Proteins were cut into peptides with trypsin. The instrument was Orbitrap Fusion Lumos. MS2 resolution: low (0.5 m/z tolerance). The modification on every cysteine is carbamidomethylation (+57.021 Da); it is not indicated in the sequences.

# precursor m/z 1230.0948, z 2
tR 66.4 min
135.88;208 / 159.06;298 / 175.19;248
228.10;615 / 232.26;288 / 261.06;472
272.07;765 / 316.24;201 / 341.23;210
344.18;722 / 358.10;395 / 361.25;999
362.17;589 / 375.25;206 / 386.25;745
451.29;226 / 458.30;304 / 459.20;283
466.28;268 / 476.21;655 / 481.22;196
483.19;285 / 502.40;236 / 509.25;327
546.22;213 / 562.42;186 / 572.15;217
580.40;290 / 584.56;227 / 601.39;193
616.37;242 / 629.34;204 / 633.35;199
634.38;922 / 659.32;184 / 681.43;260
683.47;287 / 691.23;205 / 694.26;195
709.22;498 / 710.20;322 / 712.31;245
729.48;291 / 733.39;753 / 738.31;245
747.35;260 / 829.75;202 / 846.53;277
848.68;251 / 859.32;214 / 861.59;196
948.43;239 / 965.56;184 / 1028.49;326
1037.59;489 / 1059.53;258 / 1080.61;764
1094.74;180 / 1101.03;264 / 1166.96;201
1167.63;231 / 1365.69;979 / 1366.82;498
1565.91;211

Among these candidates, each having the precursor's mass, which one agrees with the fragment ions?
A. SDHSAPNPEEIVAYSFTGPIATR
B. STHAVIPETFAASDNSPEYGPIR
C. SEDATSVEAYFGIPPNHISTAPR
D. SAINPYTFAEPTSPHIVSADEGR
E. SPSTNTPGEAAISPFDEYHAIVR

SAINPYTFAEPTSPHIVSADEGR, option D. The counts of b and y ions that match are 2 for A, 2 for B, 4 for C, 21 for D and 5 for E.

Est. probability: 99%
Assignments:
159.06 → b2
175.19 → y1
232.26 → y2
272.07 → b3
344.18 → y3-NH3
361.25 → y3
386.25 → b4
466.28 → b5-NH3
476.21 → y4
483.19 → b5
584.56 → y11^2
616.37 → y6-H2O
629.34 → b6-NH3
634.38 → y6
683.47 → y13^2
729.48 → b7-H2O
733.39 → y7
747.35 → b7
846.53 → y8
948.43 → b9-NH3
965.56 → b9
1037.59 → y19^2
1080.61 → y10
1094.74 → y20^2 or b10
1167.63 → y11
1365.69 → y13
1366.82 → y13 iso1
1565.91 → y15